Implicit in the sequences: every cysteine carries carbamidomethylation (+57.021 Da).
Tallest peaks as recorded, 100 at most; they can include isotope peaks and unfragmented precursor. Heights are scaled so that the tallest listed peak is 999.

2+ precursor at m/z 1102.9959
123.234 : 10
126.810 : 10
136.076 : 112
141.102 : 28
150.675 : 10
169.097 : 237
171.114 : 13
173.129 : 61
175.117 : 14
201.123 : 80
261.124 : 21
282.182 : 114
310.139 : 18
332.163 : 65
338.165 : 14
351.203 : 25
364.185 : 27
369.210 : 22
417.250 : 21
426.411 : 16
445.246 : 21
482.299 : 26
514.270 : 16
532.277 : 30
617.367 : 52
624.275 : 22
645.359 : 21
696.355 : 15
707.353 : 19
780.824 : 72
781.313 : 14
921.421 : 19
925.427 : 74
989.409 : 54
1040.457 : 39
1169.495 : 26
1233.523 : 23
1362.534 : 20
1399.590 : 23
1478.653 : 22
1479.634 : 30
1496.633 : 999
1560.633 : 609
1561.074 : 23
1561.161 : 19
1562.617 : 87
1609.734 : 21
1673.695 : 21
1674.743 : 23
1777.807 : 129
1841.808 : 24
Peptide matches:
- SLYPALPTEEDSMFSTNM(ox)R - 85%
- SLYPALPTEEDSM(ox)FSTNMR - 5%
Positional isomers that this scan does not fully resolve.
Molecular formula: C94H145N23O34S2 | Precursor error: +0.3 ppm | Intensity explained: 74% | Neutral mass: 2203.977 Da | Residues the ladder does not order: S1-L2, P4-A5, P7-T8, E9-D11, S12-F14, S15-M18
Peak labels (first sequence):
- 1496.63: y_13-CH4SO
- 1560.63: y_13
- 1777.81: y_16-CH4SO
- 282.18: int. PAL
- 136.08: Y immonium
- 201.12: b_2
- 780.82: y_13^2+
- 332.16: int. YPA
- 173.13: a_2
- 989.41: y_8
- 617.37: a_6
- 532.28: b_5
- 364.19: b_3
- 1169.50: y_10-CH4SO
- 1841.81: y_16
- 624.28: y_5
- 645.36: b_6
- 1673.70: y_14
- 445.25: int. LYPA
- 1362.53: y_11
- 921.42: y_16^2+
- 514.27: b_5-H2O
- 175.12: y_1

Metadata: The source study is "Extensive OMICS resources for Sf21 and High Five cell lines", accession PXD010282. Species in the dataset: Spodoptera frugiperda and Trichoplusia ni. Digested with trypsin. Fragment peaks have been charge-reduced to 1+ wherever their charge could be determined.